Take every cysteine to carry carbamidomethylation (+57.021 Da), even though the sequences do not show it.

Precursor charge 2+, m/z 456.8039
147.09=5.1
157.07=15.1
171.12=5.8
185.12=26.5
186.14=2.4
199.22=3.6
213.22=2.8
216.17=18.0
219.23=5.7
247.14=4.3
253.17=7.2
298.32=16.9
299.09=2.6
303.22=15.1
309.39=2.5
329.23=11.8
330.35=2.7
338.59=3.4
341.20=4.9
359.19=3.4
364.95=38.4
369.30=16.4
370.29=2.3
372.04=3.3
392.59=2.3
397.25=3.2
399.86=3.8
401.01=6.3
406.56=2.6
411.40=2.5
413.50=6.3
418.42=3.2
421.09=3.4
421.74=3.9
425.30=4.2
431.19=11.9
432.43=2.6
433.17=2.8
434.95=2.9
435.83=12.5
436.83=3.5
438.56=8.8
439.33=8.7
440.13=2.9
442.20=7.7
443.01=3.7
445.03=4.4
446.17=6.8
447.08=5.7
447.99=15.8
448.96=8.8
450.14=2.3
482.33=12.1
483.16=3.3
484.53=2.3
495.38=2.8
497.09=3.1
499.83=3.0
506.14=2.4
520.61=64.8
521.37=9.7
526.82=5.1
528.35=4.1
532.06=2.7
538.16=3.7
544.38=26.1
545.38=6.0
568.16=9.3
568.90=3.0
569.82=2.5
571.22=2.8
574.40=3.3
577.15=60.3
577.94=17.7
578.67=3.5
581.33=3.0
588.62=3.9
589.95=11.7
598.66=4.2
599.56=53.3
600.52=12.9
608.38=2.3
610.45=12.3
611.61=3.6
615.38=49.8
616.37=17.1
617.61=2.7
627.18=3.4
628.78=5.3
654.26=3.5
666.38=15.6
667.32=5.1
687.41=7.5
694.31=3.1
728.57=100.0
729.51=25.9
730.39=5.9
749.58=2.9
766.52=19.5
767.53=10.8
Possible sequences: {"ALLALQGVK": "99%"}
Formula: C42H77N11O11 | Precursor mass error: +14.1 ppm | Explained intensity: 46% | Bonds covered: 6 of 8 | Observed mass: 911.593 Da
Fragment ions: y1 147.09 | y3 303.22 | y4 431.19 | y4(2+) 216.17 | y5 544.38 | y6 615.38 | y7 728.57 | y7(2+) 364.95 | b2 185.12 | b3 298.32 | b4 369.30 | b5 482.33 | b6 610.45 | b8 766.52 | a2 157.07 | p-18(2+) 447.99 | b4 isotope 370.29 | b5 isotope 483.16 | y5 isotope 545.38 | b6 isotope 611.61 | y6 isotope 616.37 | y7 isotope 729.51 | b8 isotope 767.53

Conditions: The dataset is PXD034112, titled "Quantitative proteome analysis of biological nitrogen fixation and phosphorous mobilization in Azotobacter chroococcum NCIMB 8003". Experimental condition: organism: Azotobacter chroococcum; strain: NCIMB 8003; material: cells. Protease: trypsin. The instrument was Orbitrap Fusion, and the fragmentation method was CID. The fragment scans are low resolution (about ±0.5 m/z).